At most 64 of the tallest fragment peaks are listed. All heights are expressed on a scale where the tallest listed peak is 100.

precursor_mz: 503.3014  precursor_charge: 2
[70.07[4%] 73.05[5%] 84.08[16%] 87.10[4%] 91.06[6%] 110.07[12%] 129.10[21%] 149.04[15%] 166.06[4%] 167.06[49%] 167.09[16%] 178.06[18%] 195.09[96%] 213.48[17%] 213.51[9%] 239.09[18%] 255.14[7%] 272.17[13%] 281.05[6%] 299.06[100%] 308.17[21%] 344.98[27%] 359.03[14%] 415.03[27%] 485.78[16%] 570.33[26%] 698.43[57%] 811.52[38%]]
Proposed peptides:
* GHLKGQIPR, probability 0.99
PTMs: none; Formula: C44H76N16O11; Monoisotopic mass: 1004.5879 Da; Mass error: +0.3 ppm; Matched intensity: 46%; Observed mass: 1004.588 Da; Order taken from the database: G1-H2, G5-I7, P8-R9
Matched peaks: 195.09 b2+, 698.43 y6+, 811.52 y7+, 570.33 y5+, 308.17 b3+, 84.08 Imm-K-NH3, 167.09 a2+, 272.17 y2+, 110.07 Imm-H, 255.14 y2-NH3+, 70.07 Imm-P

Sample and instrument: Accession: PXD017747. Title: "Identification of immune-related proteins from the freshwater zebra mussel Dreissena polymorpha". The sample is from Dreissena polymorpha. Peptides were generated by digestion with trypsin. Instrument = Q Exactive HF.